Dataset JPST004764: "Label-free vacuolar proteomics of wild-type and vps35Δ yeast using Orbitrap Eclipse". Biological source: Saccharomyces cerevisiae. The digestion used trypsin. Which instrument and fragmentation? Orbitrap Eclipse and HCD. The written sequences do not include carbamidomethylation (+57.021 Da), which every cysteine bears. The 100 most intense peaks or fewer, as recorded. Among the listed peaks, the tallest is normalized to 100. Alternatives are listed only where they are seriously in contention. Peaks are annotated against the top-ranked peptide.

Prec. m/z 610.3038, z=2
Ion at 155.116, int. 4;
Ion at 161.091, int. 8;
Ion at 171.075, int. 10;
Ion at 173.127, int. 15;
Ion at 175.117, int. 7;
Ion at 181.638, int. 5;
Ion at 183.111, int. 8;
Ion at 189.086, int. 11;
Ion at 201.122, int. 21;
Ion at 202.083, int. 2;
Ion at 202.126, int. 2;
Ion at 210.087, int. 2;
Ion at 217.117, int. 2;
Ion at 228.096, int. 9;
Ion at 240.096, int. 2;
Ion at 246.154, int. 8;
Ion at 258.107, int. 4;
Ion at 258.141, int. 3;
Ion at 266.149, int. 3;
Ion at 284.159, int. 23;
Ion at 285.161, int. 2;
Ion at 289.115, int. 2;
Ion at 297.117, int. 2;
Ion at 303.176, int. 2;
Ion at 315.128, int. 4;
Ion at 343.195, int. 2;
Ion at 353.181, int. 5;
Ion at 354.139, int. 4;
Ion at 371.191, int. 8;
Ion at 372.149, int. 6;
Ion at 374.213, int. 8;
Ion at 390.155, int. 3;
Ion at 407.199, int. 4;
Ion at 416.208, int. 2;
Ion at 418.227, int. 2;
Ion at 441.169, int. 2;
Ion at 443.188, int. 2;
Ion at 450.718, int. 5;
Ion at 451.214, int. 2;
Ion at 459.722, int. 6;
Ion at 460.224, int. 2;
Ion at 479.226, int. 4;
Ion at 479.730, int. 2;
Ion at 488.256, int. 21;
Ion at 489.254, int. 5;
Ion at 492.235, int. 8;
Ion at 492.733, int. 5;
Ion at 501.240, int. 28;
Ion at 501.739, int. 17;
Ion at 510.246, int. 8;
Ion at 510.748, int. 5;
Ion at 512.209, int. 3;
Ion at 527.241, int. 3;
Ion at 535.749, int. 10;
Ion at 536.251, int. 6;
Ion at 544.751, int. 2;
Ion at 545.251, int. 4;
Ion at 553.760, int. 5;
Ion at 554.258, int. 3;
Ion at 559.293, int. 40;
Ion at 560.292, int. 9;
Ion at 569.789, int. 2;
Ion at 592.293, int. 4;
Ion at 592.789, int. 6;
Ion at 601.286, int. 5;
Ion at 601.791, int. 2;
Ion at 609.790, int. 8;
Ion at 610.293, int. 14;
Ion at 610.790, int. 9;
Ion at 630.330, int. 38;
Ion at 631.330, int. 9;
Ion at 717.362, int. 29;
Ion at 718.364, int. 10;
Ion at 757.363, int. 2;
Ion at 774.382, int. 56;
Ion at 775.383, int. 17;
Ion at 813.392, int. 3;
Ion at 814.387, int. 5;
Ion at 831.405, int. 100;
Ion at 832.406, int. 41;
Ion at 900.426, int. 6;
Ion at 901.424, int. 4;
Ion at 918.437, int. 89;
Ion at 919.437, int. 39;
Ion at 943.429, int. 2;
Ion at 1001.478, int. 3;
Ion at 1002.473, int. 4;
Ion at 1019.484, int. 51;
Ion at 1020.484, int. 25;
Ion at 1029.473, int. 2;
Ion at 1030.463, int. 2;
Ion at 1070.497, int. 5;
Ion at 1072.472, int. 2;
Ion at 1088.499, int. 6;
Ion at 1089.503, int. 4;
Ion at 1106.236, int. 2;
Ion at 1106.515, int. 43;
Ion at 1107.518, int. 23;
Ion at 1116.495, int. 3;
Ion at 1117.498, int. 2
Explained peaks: 175.117 [y_1]; 246.154 [y_2]; 374.213 [y_3]; 488.256 [y_4]; 559.293 [y_5]; 630.330 [y_6]; 717.362 [y_7]; 774.382 [y_8]; 831.405 [y_9]; 416.208 [y_9^2+]; 918.437 [y_10]; 459.722 [y_10^2+]; 1019.484 [y_11]; 510.246 [y_11^2+]; 1106.515 [y_12]; 553.760 [y_12^2+]; 201.122 [b_2]; 757.363 [y_8-17]; 813.392 [y_9-18]; 407.199 [y_9-18^2+]; 900.426 [y_10-18]; 450.718 [y_10-18^2+]; 1001.478 [y_11-18]; 501.240 [y_11-18^2+]; 1088.499 [y_12-18]; 544.751 [y_12-18^2+]; 545.251 [y_12-17^2+]; 183.111 [b_2-18]; 284.159 [b_3-18]; 371.191 [b_4-18]; 173.127 [a_2]; 161.091 [int ST-28]; 171.075 [int ST-18]; 189.086 [int ST]; 202.083 [int SGG]; 289.115 [int SGGS]; 202.126 [b_2 isotope]; 285.161 [b_3-18 isotope]; 460.224 [y_10^2+ isotope]; 489.254 [y_4 isotope]; 501.739 [y_11-18^2+ isotope]; 510.748 [y_11^2+ isotope]; 554.258 [y_12^2+ isotope]; 560.292 [y_5 isotope]; 631.330 [y_6 isotope]; 718.364 [y_7 isotope]; 775.383 [y_8 isotope]; 832.406 [y_9 isotope]; 901.424 [y_10-18 isotope]; 919.437 [y_10 isotope]; 1002.473 [y_11-18 isotope]; 1020.484 [y_11 isotope]; 1089.503 [y_12-18 isotope]; 1107.518 [y_12 isotope]
Candidates:
- ISTSGGSAANQAR (prob. 0.99)
Calculated monoisotopic mass: 1218.5953 Da; Mass error: -1.8 ppm; Cleavages seen: 12 of 12; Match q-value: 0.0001; Residues whose order the peaks leave open: none